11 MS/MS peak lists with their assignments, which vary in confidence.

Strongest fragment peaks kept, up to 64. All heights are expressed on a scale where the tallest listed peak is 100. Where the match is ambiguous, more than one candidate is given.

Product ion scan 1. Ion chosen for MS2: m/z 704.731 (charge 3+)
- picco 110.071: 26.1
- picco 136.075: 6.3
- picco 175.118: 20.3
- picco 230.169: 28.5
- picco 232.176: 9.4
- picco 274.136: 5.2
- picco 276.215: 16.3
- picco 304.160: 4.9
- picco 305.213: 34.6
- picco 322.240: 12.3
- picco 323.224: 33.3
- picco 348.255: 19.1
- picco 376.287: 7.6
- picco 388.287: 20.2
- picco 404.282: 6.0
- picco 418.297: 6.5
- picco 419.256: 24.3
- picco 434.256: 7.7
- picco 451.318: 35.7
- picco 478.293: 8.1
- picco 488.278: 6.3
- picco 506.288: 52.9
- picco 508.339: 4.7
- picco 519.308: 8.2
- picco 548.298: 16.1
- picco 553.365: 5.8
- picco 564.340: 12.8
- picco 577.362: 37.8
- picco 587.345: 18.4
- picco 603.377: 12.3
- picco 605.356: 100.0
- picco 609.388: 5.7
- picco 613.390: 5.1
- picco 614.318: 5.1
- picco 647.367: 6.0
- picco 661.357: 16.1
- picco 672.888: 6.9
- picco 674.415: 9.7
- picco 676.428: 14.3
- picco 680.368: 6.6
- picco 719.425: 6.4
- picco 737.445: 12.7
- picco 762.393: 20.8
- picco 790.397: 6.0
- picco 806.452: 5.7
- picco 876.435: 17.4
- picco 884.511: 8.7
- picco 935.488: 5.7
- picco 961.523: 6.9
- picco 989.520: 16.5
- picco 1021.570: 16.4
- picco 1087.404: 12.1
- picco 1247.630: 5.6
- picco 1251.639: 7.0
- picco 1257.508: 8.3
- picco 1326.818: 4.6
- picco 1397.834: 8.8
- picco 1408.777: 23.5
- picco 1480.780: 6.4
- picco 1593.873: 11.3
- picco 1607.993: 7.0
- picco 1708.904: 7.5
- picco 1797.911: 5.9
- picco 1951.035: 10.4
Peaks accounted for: 175.118 = y1+ | 304.160 = y2+ | 1480.780 = y10+ | 1593.873 = y11+ | 1708.904 = y12+ | 404.282 = b1+ | 519.308 = b2+ | 719.425 = b4+ | 806.452 = b5+ | 935.488 = b6+ | 376.287 = a1+ | 305.213 = cleaved tag
Candidates:
  (+304.21)-VDLSSEQAEK(+304.21)LER: 0.90
Calculated monoisotopic mass: 2111.1719 Da

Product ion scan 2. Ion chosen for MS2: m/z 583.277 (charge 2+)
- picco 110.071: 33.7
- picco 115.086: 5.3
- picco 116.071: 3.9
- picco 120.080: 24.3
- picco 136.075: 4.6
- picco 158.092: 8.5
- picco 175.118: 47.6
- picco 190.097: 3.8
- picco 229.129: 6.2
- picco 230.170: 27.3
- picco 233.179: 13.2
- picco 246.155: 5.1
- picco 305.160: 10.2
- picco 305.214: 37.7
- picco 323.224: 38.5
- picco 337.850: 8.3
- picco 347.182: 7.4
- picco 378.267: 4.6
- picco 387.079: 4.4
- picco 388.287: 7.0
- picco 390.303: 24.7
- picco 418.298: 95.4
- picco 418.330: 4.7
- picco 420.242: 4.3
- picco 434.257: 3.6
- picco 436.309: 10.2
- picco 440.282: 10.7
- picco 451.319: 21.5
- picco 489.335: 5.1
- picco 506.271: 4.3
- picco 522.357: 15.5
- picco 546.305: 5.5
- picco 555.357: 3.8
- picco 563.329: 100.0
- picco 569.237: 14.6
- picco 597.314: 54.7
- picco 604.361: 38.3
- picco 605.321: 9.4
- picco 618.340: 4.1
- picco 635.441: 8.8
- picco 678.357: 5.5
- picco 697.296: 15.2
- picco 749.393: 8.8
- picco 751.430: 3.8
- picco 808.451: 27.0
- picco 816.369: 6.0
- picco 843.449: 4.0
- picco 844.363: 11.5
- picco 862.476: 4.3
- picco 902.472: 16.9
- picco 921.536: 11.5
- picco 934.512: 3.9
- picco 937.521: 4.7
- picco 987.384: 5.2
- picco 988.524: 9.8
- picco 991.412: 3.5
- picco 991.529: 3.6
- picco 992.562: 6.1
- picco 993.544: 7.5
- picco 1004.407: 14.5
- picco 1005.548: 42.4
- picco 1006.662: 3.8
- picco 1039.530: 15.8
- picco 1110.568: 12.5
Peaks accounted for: 175.118 = y1+ | 597.314 = y5+ | 569.237 = b2+ | 697.296 = b4+ | 844.363 = b5+ | 158.092 = y1-NH3+ | 305.160 = y2-NH3+ | 816.369 = a5+ | 120.080 = imm F | 305.214 = cleaved tag
Candidates:
  [+304.2071]-C[+45.9877]DAGFFR: 0.90

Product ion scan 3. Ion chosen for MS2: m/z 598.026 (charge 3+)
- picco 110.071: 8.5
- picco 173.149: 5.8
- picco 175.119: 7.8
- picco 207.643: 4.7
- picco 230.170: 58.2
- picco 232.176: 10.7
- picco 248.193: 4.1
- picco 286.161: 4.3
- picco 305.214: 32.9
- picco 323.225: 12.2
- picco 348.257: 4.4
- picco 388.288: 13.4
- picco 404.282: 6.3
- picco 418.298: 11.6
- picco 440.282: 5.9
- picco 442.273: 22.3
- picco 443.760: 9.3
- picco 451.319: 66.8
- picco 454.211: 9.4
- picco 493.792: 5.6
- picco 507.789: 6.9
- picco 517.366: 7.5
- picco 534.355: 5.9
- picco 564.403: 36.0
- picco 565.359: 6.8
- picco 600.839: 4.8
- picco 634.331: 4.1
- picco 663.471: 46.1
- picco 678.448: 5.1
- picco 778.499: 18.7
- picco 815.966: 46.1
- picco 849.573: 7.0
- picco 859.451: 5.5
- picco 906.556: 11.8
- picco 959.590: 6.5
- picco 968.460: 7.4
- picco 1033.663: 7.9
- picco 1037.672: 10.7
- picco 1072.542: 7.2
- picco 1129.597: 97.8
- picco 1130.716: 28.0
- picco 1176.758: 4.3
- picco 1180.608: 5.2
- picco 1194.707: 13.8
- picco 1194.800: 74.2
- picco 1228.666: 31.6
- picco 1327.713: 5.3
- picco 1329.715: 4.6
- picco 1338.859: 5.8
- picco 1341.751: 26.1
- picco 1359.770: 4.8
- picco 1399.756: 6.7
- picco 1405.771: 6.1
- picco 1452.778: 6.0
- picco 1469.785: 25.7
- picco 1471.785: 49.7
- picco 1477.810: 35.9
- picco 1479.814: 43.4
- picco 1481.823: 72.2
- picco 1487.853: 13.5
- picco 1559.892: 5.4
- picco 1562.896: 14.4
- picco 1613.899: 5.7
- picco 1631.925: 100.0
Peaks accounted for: 451.319 = y1+ | 564.403 = y2+ | 663.471 = y3+ | 778.499 = y4+ | 906.556 = y5+ | 1338.859 = y6+ | 454.211 = b1+ | 443.760 = b2++ | 507.789 = b3++ | 1129.597 = b4+ | 1228.666 = b5+ | 1341.751 = b6+ | 305.214 = cleaved tag
Candidates:
  [+304.2071]-C[+45.9877]K[+304.2071]QDVLK[+304.2071]: 0.90

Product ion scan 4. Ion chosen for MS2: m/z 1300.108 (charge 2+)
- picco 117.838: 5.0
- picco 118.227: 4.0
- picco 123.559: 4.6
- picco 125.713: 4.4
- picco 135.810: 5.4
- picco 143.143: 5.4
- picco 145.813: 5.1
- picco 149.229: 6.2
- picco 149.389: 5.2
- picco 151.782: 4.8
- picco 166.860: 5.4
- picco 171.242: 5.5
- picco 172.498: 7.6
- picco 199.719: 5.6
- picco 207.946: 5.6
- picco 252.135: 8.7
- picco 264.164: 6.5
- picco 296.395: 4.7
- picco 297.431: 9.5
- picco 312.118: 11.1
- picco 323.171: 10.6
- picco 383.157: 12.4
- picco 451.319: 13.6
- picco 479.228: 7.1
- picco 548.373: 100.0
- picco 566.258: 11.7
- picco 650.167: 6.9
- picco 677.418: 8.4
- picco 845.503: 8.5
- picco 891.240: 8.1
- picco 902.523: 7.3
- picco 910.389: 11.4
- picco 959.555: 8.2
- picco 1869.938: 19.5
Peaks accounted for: 451.319 = y1+ | 548.373 = y2+ | 677.418 = y3+ | 845.503 = y5+ | 902.523 = y6+ | 959.555 = y7+ | 312.118 = b3-H2O+ | 383.157 = b4-H2O+ | 252.135 = int. GPP | 323.171 = int. PPGA | 566.258 = int. PPGAQD
Candidates:
  (+42.01)-AESAESGGPPGAQDSAADGGPAEPK(+304.21): 0.90
Calculated monoisotopic mass: 2598.2006 Da

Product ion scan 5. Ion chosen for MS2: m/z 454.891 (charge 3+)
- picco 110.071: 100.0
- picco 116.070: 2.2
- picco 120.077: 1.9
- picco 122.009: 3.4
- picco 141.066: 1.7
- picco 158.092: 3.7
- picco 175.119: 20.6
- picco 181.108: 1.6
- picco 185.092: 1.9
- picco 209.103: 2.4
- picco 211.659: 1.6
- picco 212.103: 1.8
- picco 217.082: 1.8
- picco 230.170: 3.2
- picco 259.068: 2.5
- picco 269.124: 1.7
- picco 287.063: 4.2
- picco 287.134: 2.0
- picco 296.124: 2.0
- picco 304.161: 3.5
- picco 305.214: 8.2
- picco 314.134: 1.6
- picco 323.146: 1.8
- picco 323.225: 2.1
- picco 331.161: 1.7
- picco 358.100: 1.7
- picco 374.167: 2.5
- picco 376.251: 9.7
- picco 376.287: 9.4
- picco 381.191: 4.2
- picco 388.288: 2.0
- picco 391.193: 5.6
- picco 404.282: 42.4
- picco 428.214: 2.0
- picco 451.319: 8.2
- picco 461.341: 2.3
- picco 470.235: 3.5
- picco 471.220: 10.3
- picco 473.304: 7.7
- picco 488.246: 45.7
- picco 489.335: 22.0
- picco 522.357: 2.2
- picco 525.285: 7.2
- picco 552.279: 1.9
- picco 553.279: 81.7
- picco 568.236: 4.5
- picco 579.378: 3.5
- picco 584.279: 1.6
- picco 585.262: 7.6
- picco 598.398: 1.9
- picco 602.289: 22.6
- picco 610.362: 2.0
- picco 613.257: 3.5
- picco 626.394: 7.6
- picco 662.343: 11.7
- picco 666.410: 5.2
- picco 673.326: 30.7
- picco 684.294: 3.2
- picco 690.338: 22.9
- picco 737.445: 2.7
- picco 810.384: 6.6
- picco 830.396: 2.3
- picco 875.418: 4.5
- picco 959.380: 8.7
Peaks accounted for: 175.119 = y1+ | 304.161 = y2+ | 391.193 = y3+ | 488.246 = y4+ | 602.289 = y5+ | 673.326 = y6+ | 810.384 = y7+ | 959.380 = y8+ | 404.282 = b1+ | 553.279 = b2+ | 690.338 = b3+ | 381.191 = b4++ | 875.418 = b5+ | 158.092 = y1-NH3+ | 287.134 = y2-NH3+ | 374.167 = y3-NH3+ | 470.235 = y4-H2O+ | 471.220 = y4-NH3+ | 584.279 = y5-H2O+ | 585.262 = y5-NH3+ | 376.287 = a1+ | 525.285 = a2+ | 662.343 = a3+ | 181.108 = int. HA-CO | 185.092 = int. PS | 209.103 = int. HA | 212.103 = int. NP | 217.082 = int. SE | 259.068 = int. C[+45.9877]H-CO | 287.063 = int. C[+45.9877]H | 296.124 = int. PSE-H2O | 314.134 = int. PSE | 323.146 = int. HAN | 358.100 = int. C[+45.9877]HA | 110.071 = imm H | 305.214 = cleaved tag
Candidates:
  [+304.2071]-VC[+45.9877]HANPSER: 0.90

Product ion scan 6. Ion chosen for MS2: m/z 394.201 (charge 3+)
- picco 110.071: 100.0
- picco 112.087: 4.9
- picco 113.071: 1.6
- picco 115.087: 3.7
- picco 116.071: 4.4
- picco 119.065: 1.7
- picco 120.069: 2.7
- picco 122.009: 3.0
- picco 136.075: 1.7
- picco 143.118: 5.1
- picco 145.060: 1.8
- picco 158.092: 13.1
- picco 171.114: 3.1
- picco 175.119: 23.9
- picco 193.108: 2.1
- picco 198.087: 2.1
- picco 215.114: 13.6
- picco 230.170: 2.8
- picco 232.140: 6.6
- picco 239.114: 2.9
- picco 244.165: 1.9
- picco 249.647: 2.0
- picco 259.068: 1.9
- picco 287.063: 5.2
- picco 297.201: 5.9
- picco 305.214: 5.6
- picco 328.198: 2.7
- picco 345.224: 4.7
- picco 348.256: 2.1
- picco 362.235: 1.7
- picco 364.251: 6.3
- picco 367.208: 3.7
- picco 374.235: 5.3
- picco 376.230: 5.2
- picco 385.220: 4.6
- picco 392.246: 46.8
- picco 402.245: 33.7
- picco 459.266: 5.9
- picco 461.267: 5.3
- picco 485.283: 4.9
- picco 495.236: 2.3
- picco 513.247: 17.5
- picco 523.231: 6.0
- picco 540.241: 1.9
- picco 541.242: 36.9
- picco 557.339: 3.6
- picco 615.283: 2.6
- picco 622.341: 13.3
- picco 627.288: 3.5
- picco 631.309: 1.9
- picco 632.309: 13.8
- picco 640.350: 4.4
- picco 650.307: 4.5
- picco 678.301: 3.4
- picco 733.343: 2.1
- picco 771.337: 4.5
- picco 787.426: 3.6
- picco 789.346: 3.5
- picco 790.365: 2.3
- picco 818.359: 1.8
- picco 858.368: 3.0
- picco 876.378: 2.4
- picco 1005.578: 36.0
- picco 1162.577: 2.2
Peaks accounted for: 175.119 = y1+ | 232.140 = y2+ | 345.224 = y3+ | 402.245 = y4+ | 640.350 = y6+ | 789.346 = y7+ | 392.246 = b1+ | 541.242 = b2+ | 678.301 = b3+ | 158.092 = y1-NH3+ | 215.114 = y2-NH3+ | 328.198 = y3-NH3+ | 385.220 = y4-NH3+ | 485.283 = y5-H2O+ | 622.341 = y6-H2O+ | 771.337 = y7-H2O+ | 523.231 = b2-H2O+ | 818.359 = b5-H2O+ | 364.251 = a1+ | 513.247 = a2+ | 650.307 = a3+ | 143.118 = int. GL-CO | 171.114 = int. GL | 239.114 = int. HT | 259.068 = int. C[+45.9877]H-CO | 287.063 = int. C[+45.9877]H | 110.071 = imm H | 112.087 = imm R-NH3 | 305.214 = cleaved tag
Candidates:
  [+304.2071]-SC[+45.9877]HTGLGR: 0.60
  [+304.2071]-SC[+45.9877]HTGIGR: 0.30

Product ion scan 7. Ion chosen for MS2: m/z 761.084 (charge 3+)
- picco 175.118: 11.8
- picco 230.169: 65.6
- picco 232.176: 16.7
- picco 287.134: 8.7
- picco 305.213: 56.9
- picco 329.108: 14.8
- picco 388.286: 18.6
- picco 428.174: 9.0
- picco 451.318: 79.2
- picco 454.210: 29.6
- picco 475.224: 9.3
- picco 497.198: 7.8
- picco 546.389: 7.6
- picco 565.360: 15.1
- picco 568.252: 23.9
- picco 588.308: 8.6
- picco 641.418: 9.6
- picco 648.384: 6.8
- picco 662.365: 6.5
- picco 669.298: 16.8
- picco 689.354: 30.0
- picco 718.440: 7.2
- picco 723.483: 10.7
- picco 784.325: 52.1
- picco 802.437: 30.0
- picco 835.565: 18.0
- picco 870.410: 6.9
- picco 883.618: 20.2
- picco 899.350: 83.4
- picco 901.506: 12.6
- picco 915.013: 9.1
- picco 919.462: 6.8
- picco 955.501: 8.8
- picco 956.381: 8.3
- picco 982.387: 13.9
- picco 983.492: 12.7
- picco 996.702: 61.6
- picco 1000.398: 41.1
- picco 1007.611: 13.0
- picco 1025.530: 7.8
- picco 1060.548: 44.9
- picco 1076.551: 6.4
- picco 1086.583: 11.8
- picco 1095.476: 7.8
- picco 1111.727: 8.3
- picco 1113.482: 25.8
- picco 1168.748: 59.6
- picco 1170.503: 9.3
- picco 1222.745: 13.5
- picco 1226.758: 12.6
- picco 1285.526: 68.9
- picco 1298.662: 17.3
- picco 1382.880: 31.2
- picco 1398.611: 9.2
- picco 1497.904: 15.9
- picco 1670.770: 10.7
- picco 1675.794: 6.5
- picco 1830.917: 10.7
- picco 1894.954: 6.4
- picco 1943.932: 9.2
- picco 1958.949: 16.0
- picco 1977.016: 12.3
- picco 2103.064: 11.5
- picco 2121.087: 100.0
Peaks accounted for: 451.318 = y1+ | 883.618 = y2+ | 996.702 = y3+ | 1111.727 = y4+ | 1168.748 = y5+ | 641.418 = y6++ | 1382.880 = y7+ | 1497.904 = y8+ | 454.210 = b1+ | 568.252 = b2+ | 669.298 = b3+ | 784.325 = b4+ | 899.350 = b5+ | 1000.398 = b6+ | 1113.482 = b7+ | 1170.503 = b8+ | 1285.526 = b9+ | 1398.611 = b10+ | 1830.917 = b11+ | 982.387 = b6-H2O+ | 1095.476 = b7-H2O+ | 546.389 = int. LK[+304.2071] | 718.440 = int. GDLK[+304.2071] | 305.213 = cleaved tag
Candidates:
  [+304.2071]-C[+45.9877]NTDDTIGDLK[+304.2071]K[+304.2071]: 0.90

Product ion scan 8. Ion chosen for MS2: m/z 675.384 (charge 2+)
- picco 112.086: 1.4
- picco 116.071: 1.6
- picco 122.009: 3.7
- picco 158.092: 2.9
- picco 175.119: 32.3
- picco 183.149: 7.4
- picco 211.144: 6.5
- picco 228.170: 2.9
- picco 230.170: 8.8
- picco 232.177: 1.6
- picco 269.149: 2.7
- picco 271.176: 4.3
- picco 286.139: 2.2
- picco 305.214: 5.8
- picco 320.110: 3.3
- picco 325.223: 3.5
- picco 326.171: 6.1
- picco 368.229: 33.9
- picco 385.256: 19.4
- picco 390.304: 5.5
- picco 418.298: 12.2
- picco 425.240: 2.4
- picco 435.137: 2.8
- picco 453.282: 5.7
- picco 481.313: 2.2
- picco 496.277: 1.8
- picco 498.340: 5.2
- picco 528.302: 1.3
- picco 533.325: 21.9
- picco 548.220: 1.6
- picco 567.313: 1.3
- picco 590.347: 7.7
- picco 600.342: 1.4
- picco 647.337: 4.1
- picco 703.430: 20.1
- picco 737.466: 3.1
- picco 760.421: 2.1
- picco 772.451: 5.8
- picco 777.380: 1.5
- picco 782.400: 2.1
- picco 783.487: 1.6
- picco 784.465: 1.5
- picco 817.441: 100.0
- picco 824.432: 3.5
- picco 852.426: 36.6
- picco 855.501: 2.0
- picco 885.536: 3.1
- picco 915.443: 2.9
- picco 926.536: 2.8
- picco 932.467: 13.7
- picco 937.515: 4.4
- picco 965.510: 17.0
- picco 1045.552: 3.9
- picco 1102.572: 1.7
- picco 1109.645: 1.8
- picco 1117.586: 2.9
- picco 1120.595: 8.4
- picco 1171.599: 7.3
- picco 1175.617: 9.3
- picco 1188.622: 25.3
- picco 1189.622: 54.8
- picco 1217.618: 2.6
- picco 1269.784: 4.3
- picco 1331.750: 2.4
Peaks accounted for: 175.119 = y1+ | 385.256 = y3+ | 498.340 = y4+ | 647.337 = y5+ | 760.421 = y6+ | 817.441 = y7+ | 932.467 = y8+ | 418.298 = b1+ | 533.325 = b2+ | 590.347 = b3+ | 703.430 = b4+ | 852.426 = b5+ | 965.510 = b6+ | 158.092 = y1-NH3+ | 271.176 = y2-NH3+ | 368.229 = y3-NH3+ | 481.313 = y4-NH3+ | 915.443 = y8-NH3+ | 390.304 = a1+ | 824.432 = a5+ | 937.515 = a6+ | 183.149 = int. IP-CO | 211.144 = int. IP | 286.139 = int. DGL | 320.110 = int. GLC[+45.9877] | 435.137 = int. DGLC[+45.9877] | 112.086 = imm R-NH3 | 305.214 = cleaved tag
Candidates:
  [+304.2071]-LDGLC[+45.9877]IPLR: 0.90

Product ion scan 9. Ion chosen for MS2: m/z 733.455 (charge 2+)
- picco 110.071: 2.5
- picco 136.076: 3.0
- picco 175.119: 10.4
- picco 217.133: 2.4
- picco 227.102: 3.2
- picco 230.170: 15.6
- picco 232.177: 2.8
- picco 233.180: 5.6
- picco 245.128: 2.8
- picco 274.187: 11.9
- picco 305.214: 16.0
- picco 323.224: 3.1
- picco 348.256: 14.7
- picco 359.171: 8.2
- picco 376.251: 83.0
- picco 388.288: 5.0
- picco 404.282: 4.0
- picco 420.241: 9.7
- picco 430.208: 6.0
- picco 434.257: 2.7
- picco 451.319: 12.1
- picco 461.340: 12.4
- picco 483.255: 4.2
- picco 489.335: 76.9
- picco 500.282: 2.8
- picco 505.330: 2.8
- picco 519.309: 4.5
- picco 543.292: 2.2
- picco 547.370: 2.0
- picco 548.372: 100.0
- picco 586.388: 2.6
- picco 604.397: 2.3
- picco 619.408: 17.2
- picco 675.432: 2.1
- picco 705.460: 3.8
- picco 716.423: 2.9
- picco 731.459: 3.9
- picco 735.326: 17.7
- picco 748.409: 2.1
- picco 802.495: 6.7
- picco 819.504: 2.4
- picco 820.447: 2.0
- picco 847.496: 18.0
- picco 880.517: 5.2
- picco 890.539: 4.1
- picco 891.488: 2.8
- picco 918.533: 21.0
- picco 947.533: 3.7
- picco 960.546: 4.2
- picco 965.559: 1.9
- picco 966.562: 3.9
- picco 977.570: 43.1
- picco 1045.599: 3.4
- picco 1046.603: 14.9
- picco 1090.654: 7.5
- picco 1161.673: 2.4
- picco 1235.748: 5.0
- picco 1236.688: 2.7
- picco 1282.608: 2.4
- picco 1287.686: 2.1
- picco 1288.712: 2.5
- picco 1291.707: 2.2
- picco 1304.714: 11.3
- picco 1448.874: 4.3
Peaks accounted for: 451.319 = y1+ | 548.372 = y2+ | 619.408 = y3+ | 880.517 = y5+ | 977.570 = y6+ | 1090.654 = y7+ | 376.251 = b1+ | 489.335 = b2+ | 586.388 = b3+ | 847.496 = b5+ | 918.533 = b6+ | 716.423 = y4-NH3+ | 960.546 = y6-NH3+ | 348.256 = a1+ | 461.340 = a2+ | 819.504 = a5+ | 890.539 = a6+ | 217.133 = int. PF-CO | 245.128 = int. PF | 359.171 = int. PFN | 430.208 = int. PFNA | 305.214 = cleaved tag
Candidates:
  (+304.21)-ALPFNAPK(+304.21): 0.99
Calculated monoisotopic mass: 1464.8950 Da

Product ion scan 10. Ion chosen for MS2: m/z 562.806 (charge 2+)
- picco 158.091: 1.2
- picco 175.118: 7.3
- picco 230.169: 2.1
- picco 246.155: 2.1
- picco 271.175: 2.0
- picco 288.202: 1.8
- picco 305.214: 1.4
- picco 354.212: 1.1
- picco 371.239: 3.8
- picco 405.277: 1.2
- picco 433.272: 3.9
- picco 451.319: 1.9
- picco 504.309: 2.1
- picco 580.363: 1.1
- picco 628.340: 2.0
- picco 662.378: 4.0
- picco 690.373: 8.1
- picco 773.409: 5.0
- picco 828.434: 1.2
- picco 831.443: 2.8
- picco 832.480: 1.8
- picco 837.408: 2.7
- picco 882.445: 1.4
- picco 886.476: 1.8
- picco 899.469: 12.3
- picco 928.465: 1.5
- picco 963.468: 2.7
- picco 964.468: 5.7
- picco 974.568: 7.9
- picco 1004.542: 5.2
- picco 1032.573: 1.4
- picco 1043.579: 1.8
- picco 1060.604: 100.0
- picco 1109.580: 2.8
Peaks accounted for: 175.118 = y1+ | 288.202 = y2+ | 433.272 = b1+ | 504.309 = b2+ | 690.373 = b4+ | 837.408 = b5+ | 158.091 = y1-NH3+ | 271.175 = y2-NH3+ | 371.239 = y3-CH4SO+ | 628.340 = y6-CH4SO+ | 773.409 = b5-CH4SO+ | 405.277 = a1+ | 662.378 = a4+ | 305.214 = cleaved tag
Candidates:
  (+304.21)-QAGEM(+15.99)IR: 0.90
Calculated monoisotopic mass: 1123.5980 Da

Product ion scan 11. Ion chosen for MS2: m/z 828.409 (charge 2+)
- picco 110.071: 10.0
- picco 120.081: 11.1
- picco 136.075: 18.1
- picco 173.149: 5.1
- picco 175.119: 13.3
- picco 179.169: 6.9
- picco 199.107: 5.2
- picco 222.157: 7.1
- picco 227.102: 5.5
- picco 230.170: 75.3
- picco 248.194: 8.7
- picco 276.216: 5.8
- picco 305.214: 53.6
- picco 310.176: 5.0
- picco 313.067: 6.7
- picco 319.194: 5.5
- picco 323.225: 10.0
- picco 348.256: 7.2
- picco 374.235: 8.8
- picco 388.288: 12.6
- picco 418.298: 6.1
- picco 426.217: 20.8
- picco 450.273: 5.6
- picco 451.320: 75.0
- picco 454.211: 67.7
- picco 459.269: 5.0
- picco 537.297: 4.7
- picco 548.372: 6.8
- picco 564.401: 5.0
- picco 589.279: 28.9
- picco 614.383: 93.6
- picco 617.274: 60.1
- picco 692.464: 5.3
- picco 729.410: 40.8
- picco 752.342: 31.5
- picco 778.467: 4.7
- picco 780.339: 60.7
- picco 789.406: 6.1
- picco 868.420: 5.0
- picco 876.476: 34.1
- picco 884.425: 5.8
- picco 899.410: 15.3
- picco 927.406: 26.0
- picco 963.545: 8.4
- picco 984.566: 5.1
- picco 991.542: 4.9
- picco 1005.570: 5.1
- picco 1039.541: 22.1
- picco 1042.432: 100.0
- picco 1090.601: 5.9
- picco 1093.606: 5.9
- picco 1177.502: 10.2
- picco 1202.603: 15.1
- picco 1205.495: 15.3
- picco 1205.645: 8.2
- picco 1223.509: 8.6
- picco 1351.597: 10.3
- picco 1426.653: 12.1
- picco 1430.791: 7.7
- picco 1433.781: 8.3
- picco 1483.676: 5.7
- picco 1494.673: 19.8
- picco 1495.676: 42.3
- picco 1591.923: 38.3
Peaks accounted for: 451.320 = y1+ | 614.383 = y2+ | 729.410 = y3+ | 876.476 = y4+ | 1039.541 = y5+ | 1202.603 = y6+ | 454.211 = b1+ | 617.274 = b2+ | 780.339 = b3+ | 927.406 = b4+ | 1042.432 = b5+ | 1205.495 = b6+ | 426.217 = a1+ | 589.279 = a2+ | 752.342 = a3+ | 899.410 = a4+ | 1177.502 = a6+ | 120.081 = imm F | 136.075 = imm Y | 305.214 = cleaved tag
Candidates:
  [+304.2071]-C[+45.9877]YYFDYK[+304.2071]: 0.90

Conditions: The sample analysed here came from Mus musculus. Peptides were generated by digestion with trypsin. MS instrument: Orbitrap Fusion Lumos.